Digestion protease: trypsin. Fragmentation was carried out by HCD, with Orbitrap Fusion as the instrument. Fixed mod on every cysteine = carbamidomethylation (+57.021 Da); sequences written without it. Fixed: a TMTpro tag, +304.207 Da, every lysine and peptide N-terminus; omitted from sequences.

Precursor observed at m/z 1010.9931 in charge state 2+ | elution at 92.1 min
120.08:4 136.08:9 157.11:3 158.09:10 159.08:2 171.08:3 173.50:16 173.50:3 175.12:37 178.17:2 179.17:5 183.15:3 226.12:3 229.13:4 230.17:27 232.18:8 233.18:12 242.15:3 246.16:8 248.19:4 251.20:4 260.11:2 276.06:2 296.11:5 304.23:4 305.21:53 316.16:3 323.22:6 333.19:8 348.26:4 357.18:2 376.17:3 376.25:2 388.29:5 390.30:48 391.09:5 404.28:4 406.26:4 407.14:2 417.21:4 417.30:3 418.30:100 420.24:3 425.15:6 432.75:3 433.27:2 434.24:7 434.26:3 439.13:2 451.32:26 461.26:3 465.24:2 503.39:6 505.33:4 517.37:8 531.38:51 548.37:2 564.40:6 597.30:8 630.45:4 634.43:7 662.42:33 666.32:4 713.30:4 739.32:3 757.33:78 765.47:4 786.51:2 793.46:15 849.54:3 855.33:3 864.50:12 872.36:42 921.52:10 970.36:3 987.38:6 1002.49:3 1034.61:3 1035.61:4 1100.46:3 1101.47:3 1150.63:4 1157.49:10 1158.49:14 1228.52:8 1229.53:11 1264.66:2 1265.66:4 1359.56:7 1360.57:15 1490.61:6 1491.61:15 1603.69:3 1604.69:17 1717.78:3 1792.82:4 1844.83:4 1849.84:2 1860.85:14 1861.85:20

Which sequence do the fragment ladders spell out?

The precursor m/z of 1010.9931 at charge 2+ translates to a neutral mass of 2019.972 Da.

y ions in order from the C-terminus, measured from water plus a proton (19.018):
y1 175.12: +156.10 = R
y2 246.16: +71.04 = A
y3 333.19: +87.03 = S
y4 434.24: +101.05 = T
y5 597.30: +163.06 = Y
y6 757.33: +160.03 = C(+57.02)
y7 872.36: +115.03 = D
y8 987.38: +115.02 = D
y9 1100.46: +113.08 = L/I
y10 1157.49: +57.03 = G
y11 1228.52: +71.03 = A
y12 1359.56: +131.04 = M
y13 1490.61: +131.05 = M
y14 1603.69: +113.08 = L/I
Interval from the last y ion to the full peptide (MH+): 417.29 = L/I with the terminal +304.21

For the b series, read from the N-terminus and start from a proton (1.007):
b1 418.30: +417.29 = L/I with the terminal +304.21
b2 531.38: +113.08 = L/I
b3 662.42: +131.04 = M
b4 793.46: +131.04 = M
b5 864.50: +71.04 = A
b6 921.52: +57.02 = G
b7 1034.61: +113.09 = L/I
b9 1264.66: +230.05 = tentatively D + D

Result: LLMMAGIDDCYTSAR, 2019.975 Da (calculated). The masses do not tell L from I, so that choice is not read from the ladders.

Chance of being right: 99%
Explained peaks: 418.30 b1 | 757.33 y6 | 305.21 whole tag | 531.38 b2 | 390.30 a1 | 872.36 y7 | 175.12 y1 | 662.42 b3 | 793.46 b4 | 1158.49 y10+i | 864.50 b5 | 1229.53 y11+i | 158.09 y1-NH3 | 1157.49 y10 | 921.52 b6 | 136.08 imm. Y | 597.30 y5 | 1228.52 y11 | 333.19 y3 | 246.16 y2 | 434.24 y4 | 1359.56 y12 | 634.43 a3 | 1490.61 y13 | 425.15 int. CYT | 987.38 y8 | 503.39 a2 | 391.09 int. DDC | 229.13 y2-NH3 | 417.21 y4-NH3 | 765.47 a4 | 970.36 y8-NH3 | 1034.61 b7 | 316.16 y3-NH3 | 855.33 y7-NH3 | 157.11 y1-H2O | 739.32 y6-H2O | 1101.47 y9+i | 1603.69 y14 | 1100.46 y9 | 242.15 int. AGI | 376.17 int. LMM | 1264.66 b9 | 407.14 int. CYT-H2O | 260.11 int. MAG | 357.18 int. AGID | 159.08 int. SA | 276.06 int. DC | 439.13 int. DCY